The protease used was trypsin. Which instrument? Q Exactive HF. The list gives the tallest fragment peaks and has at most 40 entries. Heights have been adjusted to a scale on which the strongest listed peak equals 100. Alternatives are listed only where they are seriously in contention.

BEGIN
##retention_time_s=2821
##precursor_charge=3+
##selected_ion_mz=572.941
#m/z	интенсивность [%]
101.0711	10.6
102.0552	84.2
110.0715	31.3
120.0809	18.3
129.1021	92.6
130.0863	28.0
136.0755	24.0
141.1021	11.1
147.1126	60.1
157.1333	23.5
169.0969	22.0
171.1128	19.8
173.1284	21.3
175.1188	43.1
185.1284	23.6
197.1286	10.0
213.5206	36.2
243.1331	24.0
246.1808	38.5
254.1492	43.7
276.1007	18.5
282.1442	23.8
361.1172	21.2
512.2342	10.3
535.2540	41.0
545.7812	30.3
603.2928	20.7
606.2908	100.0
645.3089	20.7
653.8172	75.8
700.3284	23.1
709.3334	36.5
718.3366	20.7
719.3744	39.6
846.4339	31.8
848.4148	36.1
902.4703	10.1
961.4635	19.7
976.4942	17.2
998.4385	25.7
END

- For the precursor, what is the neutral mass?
  A neutral mass of 1715.801 Da follows from (m/z − 1.00728) × 3.

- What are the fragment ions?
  {"101.07": "imm. Q", "102.06": "imm. E", "129.10": "y(1)-H2O", "130.09": "y(1)-NH3", "147.11": "y(1)", "157.13": "int(LA-CO)", "171.11": "int(GL)", "185.13": "int(LA)", "243.13": "int(LE)", "246.18": "y(2)", "254.15": "a(3)", "282.14": "b(3)", "361.12": "int(AC[+57.0215]E)", "512.23": "b(5)", "535.25": "y(4)", "545.78": "y(9)^2", "603.29": "y(10)^2", "606.29": "y(5)", "645.31": "y(11)-NH3^2", "653.82": "y(11)^2", "709.33": "y(12)-H2O^2", "718.34": "y(12)^2", "719.37": "y(6)", "848.41": "y(7)", "998.44": "b(9)"}

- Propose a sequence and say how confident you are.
  [-17.0265]-QGLETDNKELAC[+57.0215]EVK
Match probability: 99%

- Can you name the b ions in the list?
  b3, b5 and b9.

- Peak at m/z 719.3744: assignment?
  The ion y(6) gives the peak at m/z 719.3744; it corresponds to the last 6 residues (LACEVK), charge 1+.